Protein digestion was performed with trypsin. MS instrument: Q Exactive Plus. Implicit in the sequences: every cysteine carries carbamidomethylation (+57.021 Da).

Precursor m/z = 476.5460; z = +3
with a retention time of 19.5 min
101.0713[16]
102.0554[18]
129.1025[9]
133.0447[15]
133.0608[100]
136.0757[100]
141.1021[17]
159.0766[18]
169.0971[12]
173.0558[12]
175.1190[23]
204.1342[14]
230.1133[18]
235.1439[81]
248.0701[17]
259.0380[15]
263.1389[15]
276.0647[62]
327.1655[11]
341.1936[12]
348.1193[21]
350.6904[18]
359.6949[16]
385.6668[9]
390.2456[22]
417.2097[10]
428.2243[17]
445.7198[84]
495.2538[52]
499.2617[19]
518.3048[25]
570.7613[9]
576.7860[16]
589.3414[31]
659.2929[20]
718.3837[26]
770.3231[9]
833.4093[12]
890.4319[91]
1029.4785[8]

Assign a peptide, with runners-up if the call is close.
DCYVGDEAQSKR - 0.99

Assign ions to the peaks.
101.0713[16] immonium Q
102.0554[18] immonium E
129.1025[9] ?
133.0447[15] immonium C(cam)
133.0608[100] ?
136.0757[100] immonium Y
141.1021[17] ?
159.0766[18] ?
169.0971[12] ?
173.0558[12] internal-GD
175.1190[23] y1
204.1342[14] ?
230.1133[18] ?
235.1439[81] internal-YV-CO
248.0701[17] a2
259.0380[15] ?
263.1389[15] internal-YV
276.0647[62] b2
327.1655[11] ?
341.1936[12] ?
348.1193[21] ?
350.6904[18] y6-H2O^2+
359.6949[16] y6^2+
385.6668[9] ?
390.2456[22] y3
417.2097[10] y7^2+
428.2243[17] ?
445.7198[84] y8^2+
495.2538[52] y9^2+
499.2617[19] ?
518.3048[25] y4
570.7613[9] ?
576.7860[16] y10^2+
589.3414[31] y5
659.2929[20] ?
718.3837[26] y6
770.3231[9] ?
833.4093[12] y7
890.4319[91] y8
1029.4785[8] ?

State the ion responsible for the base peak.
The peak at m/z 136.0757 is the ion immonium Y, which here means the immonium ion of tyrosine.

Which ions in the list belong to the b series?
b2.